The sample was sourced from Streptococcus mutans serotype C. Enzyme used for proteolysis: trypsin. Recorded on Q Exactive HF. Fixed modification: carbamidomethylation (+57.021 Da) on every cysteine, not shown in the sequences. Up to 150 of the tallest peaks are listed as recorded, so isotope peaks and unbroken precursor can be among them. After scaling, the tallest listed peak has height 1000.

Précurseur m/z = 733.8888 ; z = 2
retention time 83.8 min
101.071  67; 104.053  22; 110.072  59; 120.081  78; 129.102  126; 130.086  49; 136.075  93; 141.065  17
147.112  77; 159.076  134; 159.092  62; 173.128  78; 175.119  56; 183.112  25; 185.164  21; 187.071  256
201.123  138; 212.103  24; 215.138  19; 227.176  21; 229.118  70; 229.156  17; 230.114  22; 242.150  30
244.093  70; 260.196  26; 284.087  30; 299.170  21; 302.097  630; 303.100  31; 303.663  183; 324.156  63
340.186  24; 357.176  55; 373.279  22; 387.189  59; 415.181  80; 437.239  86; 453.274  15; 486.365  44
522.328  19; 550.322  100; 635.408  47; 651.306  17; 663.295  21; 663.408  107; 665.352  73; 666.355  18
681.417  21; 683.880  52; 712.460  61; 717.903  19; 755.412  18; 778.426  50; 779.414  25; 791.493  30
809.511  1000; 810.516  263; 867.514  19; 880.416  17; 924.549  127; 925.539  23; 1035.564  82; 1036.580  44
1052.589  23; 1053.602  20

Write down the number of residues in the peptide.
A total of 13 residues.

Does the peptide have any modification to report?
None.

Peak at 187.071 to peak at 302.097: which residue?
Gap: 115.026 | Match: aspartate (D) | Residue mass: 115.027

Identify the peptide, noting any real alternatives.
DADLQDPPELLIK
Confidence: almost certain, 99%

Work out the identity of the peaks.
809.511 is y7; 302.097 is b3; 810.516 is y7 13C; 187.071 is b2; 201.123 is int DL-CO; 159.076 is a2; 129.102 is y1-H2O; 663.408 is int PPELLI; 550.322 is int PPELL; 437.239 is int PPEL; 1035.564 is y9-NH3; 415.181 is b4; 147.112 is y1; 229.118 is int DL; 244.093 is int QD; 101.071 is Imm-Q; 324.156 is int PPE; 712.460 is y6; 387.189 is a4; 357.176 is int DLQ; 130.086 is y1-NH3; 486.365 is y4; 303.100 is b3 13C; 791.493 is y7-H2O; 242.150 is int LQ; 284.087 is b3-H2O; 260.196 is y2; 340.186 is int PEL; 1052.589 is y9; 373.279 is y3; 227.176 is int LL; 1053.602 is y9 13C

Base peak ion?
That's y7 at m/z 809.511, in other words the last 7 residues (PPELLIK), charge 1+.